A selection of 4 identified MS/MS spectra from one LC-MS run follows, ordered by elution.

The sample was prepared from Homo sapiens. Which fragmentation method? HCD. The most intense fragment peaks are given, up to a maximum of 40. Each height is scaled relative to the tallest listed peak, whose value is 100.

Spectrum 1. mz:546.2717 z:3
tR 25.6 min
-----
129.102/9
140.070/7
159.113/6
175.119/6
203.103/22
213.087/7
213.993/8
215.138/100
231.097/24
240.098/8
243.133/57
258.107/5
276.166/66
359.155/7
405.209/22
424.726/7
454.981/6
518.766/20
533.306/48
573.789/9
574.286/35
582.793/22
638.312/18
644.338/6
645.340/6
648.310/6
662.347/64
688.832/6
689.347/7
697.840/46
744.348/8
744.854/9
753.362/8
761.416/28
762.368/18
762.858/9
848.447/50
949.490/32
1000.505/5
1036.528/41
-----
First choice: IETEQSTSVEKEKE (prob. 0.90)
Mods: none; Elemental formula: C67H113N17O30; Bonds covered: 10 of 13; Species: Homo sapiens
Fragment ions:
y3++: 203.103
a2+: 215.138
b2+: 243.133
y3+: 405.209
y7++: 424.726
y9++: 518.766
y4+: 533.306
y10-H2O++: 573.789
y10-NH3++: 574.286
y10++: 582.793
y11-H2O++: 638.312
y5-H2O+: 644.338
y5+: 662.347
y12-H2O++: 688.832
y12++: 697.840
y13-H2O++: 753.362
y6+: 761.416
y13++: 762.368
y7+: 848.447
y8+: 949.490
y9+: 1036.528

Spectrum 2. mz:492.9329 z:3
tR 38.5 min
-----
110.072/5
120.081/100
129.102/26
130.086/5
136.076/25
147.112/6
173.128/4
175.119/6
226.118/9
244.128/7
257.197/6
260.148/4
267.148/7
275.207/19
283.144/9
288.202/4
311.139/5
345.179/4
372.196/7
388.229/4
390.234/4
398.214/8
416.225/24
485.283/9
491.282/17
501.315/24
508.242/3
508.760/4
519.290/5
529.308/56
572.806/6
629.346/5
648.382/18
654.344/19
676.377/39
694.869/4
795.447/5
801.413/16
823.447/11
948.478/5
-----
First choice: RGTTLFFYTDKK (prob. 0.99)
Mods: none; Elemental formula: C69H105N17O19; Bonds covered: 8 of 11; Species: Homo sapiens
Fragment ions:
Imm-F: 120.081
y1-H2O+: 129.102
y1-NH3+: 130.086
Imm-Y: 136.076
y1+: 147.112
internal-DK: 244.128
y2-H2O+: 257.197
y2+: 275.207
internal-FY-CO: 283.144
internal-FY: 311.139
internal-TDK: 345.179
a4+: 388.229
y3+: 390.234
b4-H2O+: 398.214
b4+: 416.225
y4+: 491.282
a5+: 501.315
internal-YTDK: 508.242
b5+: 529.308
y9-H2O++: 572.806
a6+: 648.382
y5+: 654.344
b6+: 676.377
a7+: 795.447
y6+: 801.413
b7+: 823.447
y7+: 948.478

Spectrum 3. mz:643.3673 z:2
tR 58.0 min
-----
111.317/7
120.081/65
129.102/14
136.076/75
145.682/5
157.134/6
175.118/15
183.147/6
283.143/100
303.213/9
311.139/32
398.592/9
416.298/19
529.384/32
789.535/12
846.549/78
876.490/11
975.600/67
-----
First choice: YFEGFLLIKR (prob. 0.99)
Mods: none; Elemental formula: C64H96N14O14; Bonds covered: 7 of 9; Species: Homo sapiens
Fragment ions:
Imm-F: 120.081
Imm-Y: 136.076
y1+: 175.118
a2+: 283.143
y2+: 303.213
b2+: 311.139
y3+: 416.298
y4+: 529.384
y6+: 789.535
y7+: 846.549
y8+: 975.600

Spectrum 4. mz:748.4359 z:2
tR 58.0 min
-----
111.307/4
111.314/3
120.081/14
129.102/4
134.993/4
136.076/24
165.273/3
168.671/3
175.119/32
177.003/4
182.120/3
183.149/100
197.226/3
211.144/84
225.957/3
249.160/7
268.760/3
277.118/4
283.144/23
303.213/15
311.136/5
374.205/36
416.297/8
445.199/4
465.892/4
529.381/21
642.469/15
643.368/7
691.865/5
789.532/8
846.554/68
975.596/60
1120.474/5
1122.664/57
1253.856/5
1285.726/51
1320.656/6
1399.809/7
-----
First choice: PLYFEGFLLIKR (prob. 0.99)
Mods: none; Elemental formula: C75H114N16O16; Bonds covered: 10 of 11; Species: Homo sapiens
Fragment ions:
Imm-F: 120.081
Imm-Y: 136.076
y1+: 175.119
a2+: 183.149
b2+: 211.144
internal-FE: 277.118
internal-YF-CO: 283.144
y2+: 303.213
internal-YF: 311.136
b3+: 374.205
y3+: 416.297
y4+: 529.381
y5+: 642.469
y10++: 643.368
y6+: 789.532
y7+: 846.554
y8+: 975.596
y9+: 1122.664
y10+: 1285.726